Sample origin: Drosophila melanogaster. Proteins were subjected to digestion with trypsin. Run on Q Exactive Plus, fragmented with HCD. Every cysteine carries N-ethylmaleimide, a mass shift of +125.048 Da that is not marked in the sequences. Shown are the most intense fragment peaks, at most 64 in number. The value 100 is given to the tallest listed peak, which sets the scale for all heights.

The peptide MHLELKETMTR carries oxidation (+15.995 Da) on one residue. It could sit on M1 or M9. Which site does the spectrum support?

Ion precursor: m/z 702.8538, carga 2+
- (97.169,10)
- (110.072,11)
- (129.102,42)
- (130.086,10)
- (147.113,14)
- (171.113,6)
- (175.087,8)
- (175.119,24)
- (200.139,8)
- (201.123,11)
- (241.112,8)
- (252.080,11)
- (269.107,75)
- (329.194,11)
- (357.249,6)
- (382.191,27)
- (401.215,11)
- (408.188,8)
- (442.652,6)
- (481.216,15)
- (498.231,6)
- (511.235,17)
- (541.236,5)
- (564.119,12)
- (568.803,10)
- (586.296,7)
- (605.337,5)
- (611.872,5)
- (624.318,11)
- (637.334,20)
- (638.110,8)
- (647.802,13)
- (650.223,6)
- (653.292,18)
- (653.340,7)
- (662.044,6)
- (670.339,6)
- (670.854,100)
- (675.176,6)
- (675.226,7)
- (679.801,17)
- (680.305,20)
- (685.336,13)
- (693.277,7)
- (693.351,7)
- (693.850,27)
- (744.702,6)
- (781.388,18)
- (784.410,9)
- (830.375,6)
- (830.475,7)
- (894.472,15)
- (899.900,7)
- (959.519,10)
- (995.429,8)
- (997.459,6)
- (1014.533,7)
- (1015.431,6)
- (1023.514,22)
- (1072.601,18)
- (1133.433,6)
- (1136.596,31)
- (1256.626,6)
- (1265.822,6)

Site: M9. Peptide: MHLELKETM(ox)TR. On the basis of b2 at 269.107, b3 at 382.191 and y9 at 1136.596, the site that fits is M9, not M1.

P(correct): 99%
Explained peaks: {"y1": 175.119, "y5": 653.292, "y6": 781.388, "y7": 894.472, "y8": 1023.514, "y9": 1136.596, "y9(2+)": 568.803, "y10(2+)": 637.334, "b2": 269.107, "b3": 382.191, "b4": 511.235, "b5": 624.318, "y7-64": 830.475, "y8-64": 959.519, "y9-64": 1072.601, "y10-17": 1256.626, "y10-64(2+)": 605.337, "a2": 241.112, "precursor-64(2+)": 670.854, "precursor-18(2+)": 693.850, "imm(H)": 110.072}